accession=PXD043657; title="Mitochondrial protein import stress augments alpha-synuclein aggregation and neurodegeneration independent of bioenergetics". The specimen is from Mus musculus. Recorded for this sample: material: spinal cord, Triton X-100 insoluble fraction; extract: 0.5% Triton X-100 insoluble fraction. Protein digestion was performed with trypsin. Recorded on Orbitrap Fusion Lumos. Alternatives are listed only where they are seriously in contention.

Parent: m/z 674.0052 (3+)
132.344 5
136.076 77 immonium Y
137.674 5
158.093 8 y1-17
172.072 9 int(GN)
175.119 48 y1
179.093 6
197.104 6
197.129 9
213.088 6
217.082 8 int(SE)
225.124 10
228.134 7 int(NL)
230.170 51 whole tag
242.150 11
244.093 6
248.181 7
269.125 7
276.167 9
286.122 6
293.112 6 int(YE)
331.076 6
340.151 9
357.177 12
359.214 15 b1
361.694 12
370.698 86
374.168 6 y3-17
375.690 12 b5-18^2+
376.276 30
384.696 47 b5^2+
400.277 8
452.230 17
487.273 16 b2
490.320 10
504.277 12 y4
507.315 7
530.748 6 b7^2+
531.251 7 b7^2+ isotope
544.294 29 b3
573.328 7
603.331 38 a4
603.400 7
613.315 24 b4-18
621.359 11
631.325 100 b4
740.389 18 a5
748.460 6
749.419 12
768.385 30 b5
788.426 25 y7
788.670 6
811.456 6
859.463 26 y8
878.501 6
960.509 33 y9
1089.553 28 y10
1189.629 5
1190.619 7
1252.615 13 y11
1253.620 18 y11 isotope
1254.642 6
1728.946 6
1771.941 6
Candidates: {"(tmt)-EQGSHYETAGNLLSER": 0.99}
Modified residues: a TMT 6/10/11-plex tag on the N-terminus
Calculated monoisotopic mass: 2018.9860 Da
Mass error: +3.8 ppm
Share of listed intensity explained: 65%
Cleavages seen: 11 of 15
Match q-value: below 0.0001